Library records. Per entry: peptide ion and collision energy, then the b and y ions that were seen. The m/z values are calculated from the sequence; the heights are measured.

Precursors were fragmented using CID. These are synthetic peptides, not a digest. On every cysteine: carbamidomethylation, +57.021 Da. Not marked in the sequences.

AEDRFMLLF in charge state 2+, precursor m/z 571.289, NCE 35
1. [166.086,10] y_1
2. [201.087,2] b_2
3. [279.170,18] y_2
4. [316.114,1] b_3
5. [392.254,7] y_3
6. [432.208,14] b_7++
7. [471.249,2] y_7++
8. [472.215,3] b_4
9. [488.750,100] b_8++
10. [523.295,2] y_4
11. [535.771,3] y_8++
12. [619.283,1] b_5
13. [670.363,1] y_5
14. [750.324,14] b_6
15. [826.464,2] y_6
16. [863.408,43] b_7
17. [941.491,3] y_7
18. [976.492,59] b_8
19. [1070.534,1] y_8

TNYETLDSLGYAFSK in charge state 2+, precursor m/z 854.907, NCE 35
1. [379.161,9] b_3
2. [381.213,23] y_3
3. [393.213,1] y_7++
4. [452.250,36] y_4
5. [494.243,1] y_9++
6. [508.204,13] b_4
7. [601.309,1] y_11++
8. [609.251,9] b_5
9. [615.314,32] y_5
10. [665.830,1] y_12++
11. [672.335,95] y_6
12. [722.336,18] b_6
13. [747.362,24] y_13++
14. [785.419,28] y_7
15. [804.383,3] y_14++
16. [837.362,36] b_7
17. [872.451,44] y_8
18. [924.395,8] b_8
19. [987.478,100] y_9
20. [1037.479,25] b_9
21. [1094.500,15] b_10
22. [1100.562,46] y_10
23. [1201.610,64] y_11
24. [1257.563,21] b_11
25. [1328.600,19] b_12
26. [1330.652,30] y_12
27. [1475.669,17] b_13
28. [1493.716,22] y_13
29. [1562.701,5] b_14
30. [1607.759,1] y_14

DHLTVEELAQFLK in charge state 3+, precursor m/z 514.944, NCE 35
1. [147.113,3] y_1
2. [204.136,1] y_3++
3. [234.116,1] b_4++
4. [253.093,1] b_2
5. [260.197,8] y_2
6. [268.166,2] y_4++
7. [283.650,1] b_5++
8. [303.684,7] y_5++
9. [348.172,7] b_6++
10. [360.226,24] y_6++
11. [366.177,1] b_3
12. [407.265,15] y_3
13. [412.693,22] b_7++
14. [424.747,8] y_7++
15. [467.225,5] b_4
16. [469.235,100] b_8++
17. [489.269,8] y_8++
18. [504.753,66] b_9++
19. [535.324,46] y_4
20. [538.803,1] y_9++
21. [566.293,11] b_5
22. [568.783,13] b_10++
23. [589.327,8] y_10++
24. [606.361,94] y_5
25. [642.317,43] b_11++
26. [645.869,1] y_11++
27. [695.336,16] b_6
28. [698.859,83] b_12++
29. [714.398,1] y_12++
30. [719.445,22] y_6
31. [824.378,52] b_7
32. [848.488,11] y_7
33. [937.463,7] b_8
34. [977.530,1] y_8
35. [1008.500,1] b_9
36. [1136.558,1] b_10
37. [1283.627,1] b_11

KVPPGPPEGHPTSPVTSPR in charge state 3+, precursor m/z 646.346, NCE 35
1. [228.171,4] b_2
2. [240.152,1] b_5++
3. [272.172,1] y_2
4. [280.164,1] y_5++
5. [325.223,1] b_3
6. [328.690,2] y_6++
7. [337.205,1] b_7++
8. [359.204,1] y_3
9. [372.206,1] y_7++
10. [422.276,1] b_4
11. [422.730,1] y_8++
12. [430.237,1] b_9++
13. [460.251,2] y_4
14. [471.256,23] y_9++
15. [479.298,1] b_5
16. [498.767,7] b_10++
17. [539.786,2] y_10++
18. [547.293,2] b_11++
19. [559.320,6] y_5
20. [568.296,25] y_11++
21. [576.350,5] b_6
22. [597.817,5] b_12++
23. [632.818,8] y_12++
24. [641.333,1] b_13++
25. [656.373,8] y_6
26. [673.403,1] b_7
27. [681.344,1] y_13++
28. [729.870,4] y_14++
29. [739.394,1] b_15++
30. [743.405,6] y_7
31. [758.381,4] y_15++
32. [802.446,8] b_8
33. [806.908,31] y_16++
34. [833.433,1] b_17++
35. [844.452,2] y_8
36. [855.434,100] y_17++
37. [859.467,1] b_9
38. [881.960,1] b_18++
39. [904.968,18] y_18++
40. [941.505,11] y_9
41. [996.526,6] b_10
42. [1078.564,1] y_10
43. [1093.579,2] b_11
44. [1135.585,1] y_11
45. [1194.627,1] b_12
46. [1515.755,1] y_15

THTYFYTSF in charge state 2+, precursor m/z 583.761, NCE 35
1. [166.086,11] y_1
2. [239.114,3] b_2
3. [252.116,1] b_4++
4. [253.118,64] y_2
5. [340.162,2] b_3
6. [354.166,35] y_3
7. [407.182,3] b_6++
8. [457.706,6] b_7++
9. [501.222,47] b_8++
10. [503.225,9] b_4
11. [517.229,36] y_4
12. [650.293,42] b_5
13. [664.298,9] y_5
14. [813.357,75] b_6
15. [827.361,1] y_6
16. [914.404,100] b_7
17. [928.409,2] y_7
18. [1001.436,90] b_8